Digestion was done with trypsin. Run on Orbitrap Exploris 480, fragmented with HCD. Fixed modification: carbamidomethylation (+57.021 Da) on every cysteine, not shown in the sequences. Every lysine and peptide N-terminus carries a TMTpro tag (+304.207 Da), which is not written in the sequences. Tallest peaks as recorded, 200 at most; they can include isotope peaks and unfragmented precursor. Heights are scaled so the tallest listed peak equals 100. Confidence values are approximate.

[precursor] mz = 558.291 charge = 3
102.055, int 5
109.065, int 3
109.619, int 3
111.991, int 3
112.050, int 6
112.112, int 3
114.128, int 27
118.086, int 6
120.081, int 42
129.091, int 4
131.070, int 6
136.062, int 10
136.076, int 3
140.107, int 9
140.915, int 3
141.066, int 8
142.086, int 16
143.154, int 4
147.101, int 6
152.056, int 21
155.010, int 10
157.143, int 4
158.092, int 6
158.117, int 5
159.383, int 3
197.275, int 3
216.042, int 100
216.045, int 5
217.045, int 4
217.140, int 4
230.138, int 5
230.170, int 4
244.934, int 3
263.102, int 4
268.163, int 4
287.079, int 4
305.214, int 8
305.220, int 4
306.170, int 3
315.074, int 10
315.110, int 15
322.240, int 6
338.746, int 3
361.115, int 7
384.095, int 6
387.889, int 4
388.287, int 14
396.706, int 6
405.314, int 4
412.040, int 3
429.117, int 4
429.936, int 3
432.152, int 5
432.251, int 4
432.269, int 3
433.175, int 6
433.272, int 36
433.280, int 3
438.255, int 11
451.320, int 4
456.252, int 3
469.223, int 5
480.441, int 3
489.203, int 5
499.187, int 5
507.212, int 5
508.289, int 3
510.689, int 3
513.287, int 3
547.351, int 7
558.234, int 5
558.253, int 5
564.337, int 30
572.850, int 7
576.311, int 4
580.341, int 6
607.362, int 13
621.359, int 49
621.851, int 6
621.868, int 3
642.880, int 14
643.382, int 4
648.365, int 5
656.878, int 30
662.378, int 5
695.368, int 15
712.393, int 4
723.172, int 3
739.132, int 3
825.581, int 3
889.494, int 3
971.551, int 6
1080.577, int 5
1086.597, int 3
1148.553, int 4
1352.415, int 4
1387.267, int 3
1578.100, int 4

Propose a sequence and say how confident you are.
* QFDKNAY(ph)V - 0.99

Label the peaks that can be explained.
118.086: y_1
361.115: y_2
432.152: y_3
433.272: b_1
580.341: b_2
695.368: b_3
564.337: b_4²⁺
621.359: b_5²⁺
656.878: b_6²⁺
648.365: b_6-NH3²⁺
429.117: internal-NAY(ph)
662.378: internal-DKN
120.081: imm F
136.076: imm Y
216.042: imm Y(ph)
305.214: whole tag
217.045: imm Y(ph) 13C

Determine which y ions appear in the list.
y1, y2 and y3.

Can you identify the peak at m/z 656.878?
At m/z 656.878: b_6²⁺, corresponding to the first 6 residues (QFDKNA), charge 2+.

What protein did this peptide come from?
Claudin-10 (CLDN10, P78369), residues 221 to 228.

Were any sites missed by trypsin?
The number of missed sites is 1: after K4.